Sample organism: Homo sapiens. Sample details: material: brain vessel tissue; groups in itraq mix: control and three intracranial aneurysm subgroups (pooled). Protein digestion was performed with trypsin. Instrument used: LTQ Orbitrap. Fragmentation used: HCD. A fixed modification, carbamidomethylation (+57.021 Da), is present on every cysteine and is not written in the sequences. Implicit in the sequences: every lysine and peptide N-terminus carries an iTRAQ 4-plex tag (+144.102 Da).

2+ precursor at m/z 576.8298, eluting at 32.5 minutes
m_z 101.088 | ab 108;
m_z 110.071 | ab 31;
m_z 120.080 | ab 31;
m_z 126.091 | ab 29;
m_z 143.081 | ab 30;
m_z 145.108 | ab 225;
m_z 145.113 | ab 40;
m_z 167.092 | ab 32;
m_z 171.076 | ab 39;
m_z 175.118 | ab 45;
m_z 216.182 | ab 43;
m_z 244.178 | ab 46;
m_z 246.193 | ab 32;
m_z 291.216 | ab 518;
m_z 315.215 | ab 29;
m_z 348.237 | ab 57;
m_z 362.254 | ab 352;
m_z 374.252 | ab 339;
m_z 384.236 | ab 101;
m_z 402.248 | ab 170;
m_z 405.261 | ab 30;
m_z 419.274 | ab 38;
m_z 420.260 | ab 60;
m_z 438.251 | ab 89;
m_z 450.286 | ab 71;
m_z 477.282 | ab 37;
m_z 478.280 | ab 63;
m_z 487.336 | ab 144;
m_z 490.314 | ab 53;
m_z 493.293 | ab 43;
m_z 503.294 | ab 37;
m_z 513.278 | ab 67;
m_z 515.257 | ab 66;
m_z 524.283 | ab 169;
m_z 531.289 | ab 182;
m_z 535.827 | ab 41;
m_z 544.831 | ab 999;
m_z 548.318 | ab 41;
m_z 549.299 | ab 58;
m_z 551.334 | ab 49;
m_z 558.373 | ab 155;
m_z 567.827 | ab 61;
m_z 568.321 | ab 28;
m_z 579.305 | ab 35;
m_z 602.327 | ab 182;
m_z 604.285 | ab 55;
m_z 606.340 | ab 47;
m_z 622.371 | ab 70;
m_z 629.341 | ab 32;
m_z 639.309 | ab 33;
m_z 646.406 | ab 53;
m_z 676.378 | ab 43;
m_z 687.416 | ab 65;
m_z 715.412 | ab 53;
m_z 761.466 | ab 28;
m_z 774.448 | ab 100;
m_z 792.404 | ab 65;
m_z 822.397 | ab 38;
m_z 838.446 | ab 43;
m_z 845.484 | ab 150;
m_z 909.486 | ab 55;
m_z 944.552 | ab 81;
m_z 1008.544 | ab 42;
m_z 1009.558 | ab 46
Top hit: VASEALM[Oxidation]K (very high, 99%)
PTMs: oxidation on M7; Mass error: -1.2 ppm; Backbone bonds with an ion: 7 of 7; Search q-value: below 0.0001; Neutral mass: 1151.645 Da; Stretches of unproven order: none
Matched peaks: 145.108 = cleaved tag, 216.182 = a1, 244.178 = b1, 291.216 = y1, 315.215 = b2, 374.252 = a3, 384.236 = b3-H2O, 402.248 = b3, 438.251 = y2, 487.336 = y3-CH4SO, 503.294 = a4, 513.278 = b4-H2O, 531.289 = b4, 544.831 = precursor-CH4SO(2+), 551.334 = y3, 558.373 = y4-CH4SO, 567.827 = precursor-H2O(2+), 568.321 = precursor-NH3(2+), 602.327 = b5, 622.371 = y4, 687.416 = a6, 715.412 = b6, 774.448 = y6-CH4SO, 838.446 = y6, 845.484 = y7-CH4SO, 909.486 = y7